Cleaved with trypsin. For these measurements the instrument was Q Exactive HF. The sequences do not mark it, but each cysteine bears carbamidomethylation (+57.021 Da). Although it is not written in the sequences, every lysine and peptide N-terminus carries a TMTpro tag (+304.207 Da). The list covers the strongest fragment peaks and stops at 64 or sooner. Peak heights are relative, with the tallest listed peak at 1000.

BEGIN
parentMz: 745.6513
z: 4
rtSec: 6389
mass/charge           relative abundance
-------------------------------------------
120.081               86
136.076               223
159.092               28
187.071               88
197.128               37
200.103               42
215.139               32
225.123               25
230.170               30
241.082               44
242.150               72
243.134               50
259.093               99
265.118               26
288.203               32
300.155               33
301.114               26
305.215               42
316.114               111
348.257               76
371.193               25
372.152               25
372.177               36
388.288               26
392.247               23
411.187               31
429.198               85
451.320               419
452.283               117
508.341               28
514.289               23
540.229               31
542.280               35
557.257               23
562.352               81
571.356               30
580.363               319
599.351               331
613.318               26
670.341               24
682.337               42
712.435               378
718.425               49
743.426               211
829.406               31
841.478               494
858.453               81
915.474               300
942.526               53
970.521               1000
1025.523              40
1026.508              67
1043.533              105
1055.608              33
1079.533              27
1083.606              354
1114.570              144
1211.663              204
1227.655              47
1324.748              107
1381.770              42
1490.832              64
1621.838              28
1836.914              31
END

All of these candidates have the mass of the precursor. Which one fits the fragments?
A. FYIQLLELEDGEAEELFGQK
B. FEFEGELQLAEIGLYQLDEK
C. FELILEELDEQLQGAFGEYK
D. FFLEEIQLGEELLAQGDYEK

Result: D, FFLEEIQLGEELLAQGDYEK.

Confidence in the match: 99%
Assigned peaks: 970.521 b5 | 841.478 b4 | 451.320 y1 | 712.435 b3 | 1083.606 b6 | 599.351 b2 | 580.363 y2 | 915.474 y5 | 136.076 imm Y | 743.426 y3 | 1211.663 b7 | 1114.570 y7 | 452.283 b1 | 316.114 internal-GEE | 1324.748 b8 | 1043.533 y6 | 259.093 internal-EE | 187.071 internal-GE | 120.081 imm F | 429.198 internal-LGEE | 562.352 y2-H2O | 858.453 y4 | 242.150 internal-IQ | 1026.508 y6-NH3 | 942.526 a5 | 243.134 internal-LE | 1227.655 y8 | 241.082 internal-EE-H2O | 1381.770 b9 | 305.215 whole tag | 200.103 internal-AQ | 1025.523 y6-H2O | 372.177 internal-LEE | 300.155 internal-LGE | 1055.608 a6 | 215.139 internal-LE-CO | 571.356 a2 | 1621.838 b11-H2O | 301.114 internal-QGD | 225.123 internal-LE-H2O | 372.152 internal-AQGD | 371.193 internal-EIQ